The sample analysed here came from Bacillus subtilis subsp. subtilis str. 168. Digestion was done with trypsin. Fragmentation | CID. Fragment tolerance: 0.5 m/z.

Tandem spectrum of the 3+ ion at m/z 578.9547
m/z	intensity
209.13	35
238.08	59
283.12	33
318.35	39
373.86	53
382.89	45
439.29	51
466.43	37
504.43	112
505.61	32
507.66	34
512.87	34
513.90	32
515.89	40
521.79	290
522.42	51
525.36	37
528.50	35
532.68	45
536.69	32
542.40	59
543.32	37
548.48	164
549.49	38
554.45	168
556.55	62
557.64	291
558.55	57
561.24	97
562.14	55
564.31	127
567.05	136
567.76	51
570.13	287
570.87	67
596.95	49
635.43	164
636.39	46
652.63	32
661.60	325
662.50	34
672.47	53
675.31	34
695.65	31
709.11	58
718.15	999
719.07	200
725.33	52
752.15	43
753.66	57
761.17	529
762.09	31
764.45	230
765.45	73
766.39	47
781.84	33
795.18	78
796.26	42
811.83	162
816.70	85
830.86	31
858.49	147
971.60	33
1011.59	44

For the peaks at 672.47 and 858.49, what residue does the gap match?
It works out to 186.02, which fits tryptophan (W) (residue mass 186.08).

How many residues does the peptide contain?
Its length is 13 residues.

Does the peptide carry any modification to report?
Yes, the peptide has carbamidomethylation on the N-terminus.

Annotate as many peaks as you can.
y4 504.43, y5 +M 635.43, y6 +E 764.45, y6^2+ 382.89, y7^2+ +I 439.29, y9^2+ +EW 596.95, y10^2+ +E 661.60, y11^2+ +L 718.15, y12^3+ +K 521.79, b5 672.47, b6 +W 858.49, b7 +I 971.60, b12^2+ 795.18, b4-H2O 525.36, y4 13C 505.61, y5 13C 636.39, y6 13C 765.45

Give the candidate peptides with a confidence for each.
(+57.02)-DKLEEWIEMSNRK
Match confidence: high
Not ruled out: none found

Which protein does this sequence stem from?
General stress protein 13 (yugI, P80870), residues 113 to 125.

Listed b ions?
b5, b6, b7 and b12.